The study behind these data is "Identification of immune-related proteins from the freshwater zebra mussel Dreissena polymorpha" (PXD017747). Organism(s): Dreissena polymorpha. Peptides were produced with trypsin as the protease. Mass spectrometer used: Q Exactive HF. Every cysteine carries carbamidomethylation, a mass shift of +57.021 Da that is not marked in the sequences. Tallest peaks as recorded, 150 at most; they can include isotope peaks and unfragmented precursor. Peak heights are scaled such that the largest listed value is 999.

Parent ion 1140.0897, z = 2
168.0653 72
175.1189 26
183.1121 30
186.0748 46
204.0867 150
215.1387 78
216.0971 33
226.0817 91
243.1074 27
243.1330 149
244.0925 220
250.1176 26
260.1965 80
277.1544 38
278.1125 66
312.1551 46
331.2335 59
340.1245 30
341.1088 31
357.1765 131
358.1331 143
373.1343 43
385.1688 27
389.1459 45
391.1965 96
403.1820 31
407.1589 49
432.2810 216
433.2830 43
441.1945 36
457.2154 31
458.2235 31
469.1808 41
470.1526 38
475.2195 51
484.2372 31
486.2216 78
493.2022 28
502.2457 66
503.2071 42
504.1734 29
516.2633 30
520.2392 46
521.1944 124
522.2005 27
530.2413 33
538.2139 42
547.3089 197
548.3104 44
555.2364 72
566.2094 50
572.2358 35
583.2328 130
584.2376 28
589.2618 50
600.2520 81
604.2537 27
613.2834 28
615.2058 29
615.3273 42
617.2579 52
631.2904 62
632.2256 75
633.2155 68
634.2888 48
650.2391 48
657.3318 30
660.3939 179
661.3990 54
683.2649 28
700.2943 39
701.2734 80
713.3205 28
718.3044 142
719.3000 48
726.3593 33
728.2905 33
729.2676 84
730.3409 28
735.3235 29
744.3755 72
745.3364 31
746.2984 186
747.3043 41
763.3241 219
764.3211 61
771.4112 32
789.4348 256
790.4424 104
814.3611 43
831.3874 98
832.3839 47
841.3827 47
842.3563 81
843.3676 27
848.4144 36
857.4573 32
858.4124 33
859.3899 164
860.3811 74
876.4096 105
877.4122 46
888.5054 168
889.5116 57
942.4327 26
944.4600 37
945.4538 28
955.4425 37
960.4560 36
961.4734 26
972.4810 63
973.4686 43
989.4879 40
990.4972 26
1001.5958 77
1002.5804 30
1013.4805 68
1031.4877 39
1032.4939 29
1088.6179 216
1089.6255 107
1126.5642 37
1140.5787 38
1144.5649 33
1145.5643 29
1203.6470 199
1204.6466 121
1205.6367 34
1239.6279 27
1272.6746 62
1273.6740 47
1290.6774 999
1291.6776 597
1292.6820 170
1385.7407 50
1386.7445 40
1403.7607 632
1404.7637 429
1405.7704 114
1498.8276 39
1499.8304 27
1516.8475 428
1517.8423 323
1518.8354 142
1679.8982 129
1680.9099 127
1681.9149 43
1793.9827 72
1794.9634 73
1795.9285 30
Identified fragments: 215.1387 -> a_2; 216.0971 -> internal EN-CO; 226.0817 -> internal EN-H2O; 243.1330 -> b_2; 244.0925 -> internal EN; 250.1176 -> internal NY-CO; 260.1965 -> y_2; 277.1544 -> internal YL; 278.1125 -> internal NY; 331.2335 -> y_3; 340.1245 -> internal NEN-H2O; 357.1765 -> b_3; 358.1331 -> internal NEN; 373.1343 -> internal ENE; 389.1459 -> internal ENY-H2O; 391.1965 -> internal NYL; 403.1820 -> internal ISDS; 407.1589 -> internal ENY; 432.2810 -> y_4; 433.2830 -> y_4 13C; 458.2235 -> a_4; 486.2216 -> b_4; 520.2392 -> internal ENYL; 521.1944 -> internal NENY; 522.2005 -> internal NENY 13C; 547.3089 -> y_5; 548.3104 -> y_5 13C; 583.2328 -> b_5-NH3; 584.2376 -> b_5-NH3 13C; 660.3939 -> y_6; 661.3990 -> y_6 13C; 746.2984 -> b_6-NH3; 747.3043 -> b_6-NH3 13C; 763.3241 -> b_6; 764.3211 -> b_6 13C; 789.4348 -> y_7; 790.4424 -> y_7 13C; 848.4144 -> a_7; 859.3899 -> b_7-NH3; 876.4096 -> b_7; 877.4122 -> b_7 13C; 888.5054 -> y_8; 889.5116 -> y_8 13C; 989.4879 -> b_8; 990.4972 -> b_8 13C; 1001.5958 -> y_9; 1088.6179 -> y_10; 1089.6255 -> y_10 13C; 1203.6470 -> y_11; 1204.6466 -> y_11 13C; 1272.6746 -> y_12-H2O; 1273.6740 -> y_12-H2O 13C; 1290.6774 -> y_12; 1291.6776 -> y_12 13C; 1292.6820 -> y_12 13C2; 1385.7407 -> y_13-H2O; 1386.7445 -> y_13-H2O 13C; 1403.7607 -> y_13; 1404.7637 -> y_13 13C; 1405.7704 -> y_13 13C2; 1498.8276 -> y_14-H2O; 1499.8304 -> y_14-H2O 13C; 1516.8475 -> y_14; 1517.8423 -> y_14 13C; 1518.8354 -> y_14 13C2; 1679.8982 -> y_15; 1680.9099 -> y_15 13C; 1681.9149 -> y_15 13C2
Proposed peptides:
- LENENYLISDSLVELDTALK | confident
Precursor mass error: +3.0 ppm | Matched intensity: 71% | Bonds covered: 17 of 19 | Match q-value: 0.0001